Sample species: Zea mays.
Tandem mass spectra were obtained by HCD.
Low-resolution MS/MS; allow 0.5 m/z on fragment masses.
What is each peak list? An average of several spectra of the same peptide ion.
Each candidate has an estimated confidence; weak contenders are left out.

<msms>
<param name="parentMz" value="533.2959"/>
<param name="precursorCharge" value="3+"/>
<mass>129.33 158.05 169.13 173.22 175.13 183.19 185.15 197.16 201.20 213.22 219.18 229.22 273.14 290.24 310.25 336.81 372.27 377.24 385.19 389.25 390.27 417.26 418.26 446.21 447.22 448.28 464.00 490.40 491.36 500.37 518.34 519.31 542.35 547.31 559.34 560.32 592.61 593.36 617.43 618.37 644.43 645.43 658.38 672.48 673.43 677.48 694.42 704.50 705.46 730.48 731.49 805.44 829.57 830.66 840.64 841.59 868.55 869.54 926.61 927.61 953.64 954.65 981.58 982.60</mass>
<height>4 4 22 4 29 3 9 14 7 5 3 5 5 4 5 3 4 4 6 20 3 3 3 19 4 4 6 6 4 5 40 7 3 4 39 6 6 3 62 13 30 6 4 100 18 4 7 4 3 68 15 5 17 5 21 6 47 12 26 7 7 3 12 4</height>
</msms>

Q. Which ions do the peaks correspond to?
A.
175.13: y1
290.24: y2
389.25: y3
518.34: y4
617.43: y5
730.48: y6
829.57: y7
926.61: y8
464.00: y8^2
446.21: b3
559.34: b4
672.48: b5
868.55: b7
981.58: b8
372.27: y3-NH3
500.37: y4-H2O
542.35: b4-NH3
644.43: a5
390.27: y3+i
447.22: b3+i
519.31: y4+i
560.32: b4+i
618.37: y5+i
673.43: b5+i
731.49: y6+i
830.66: y7+i
869.54: b7+i
927.61: y8+i
982.60: b8+i

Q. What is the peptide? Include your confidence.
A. RC(+57.02)ELLPVIVEVDR
Estimated confidence: 99%
Next best: -